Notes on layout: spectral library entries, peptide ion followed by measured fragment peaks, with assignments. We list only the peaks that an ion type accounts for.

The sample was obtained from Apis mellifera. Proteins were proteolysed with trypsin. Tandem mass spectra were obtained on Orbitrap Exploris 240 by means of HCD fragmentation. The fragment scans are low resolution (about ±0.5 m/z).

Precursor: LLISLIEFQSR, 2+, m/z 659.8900
120.1:13.37% [Imm-F]
175.2:15.17% [y1]
199.2:100.00% [a2]
227.2:73.05% [b2]
245.2:7.57% [y2-NH3]
262.2:10.53% [y2]
340.3:7.99% [b3]
373.3:5.62% [y3-NH3]
390.3:8.70% [y3]
399.3:5.25% [a4]
409.3:14.77% [b4-H2O]
427.3:11.52% [b4]
537.3:28.81% [y4]
538.2:6.58% [y4 M+1]
666.4:44.75% [y5]
667.3:10.49% [y5 M+1]
779.5:54.98% [y6]
780.5:19.25% [y6 M+1]
892.5:26.46% [y7]
893.5:12.19% [y7 M+1]
979.6:85.89% [y8]
980.6:41.38% [y8 M+1]
1092.7:36.23% [y9]
1093.7:28.59% [y9 M+1]
Match confidence: confident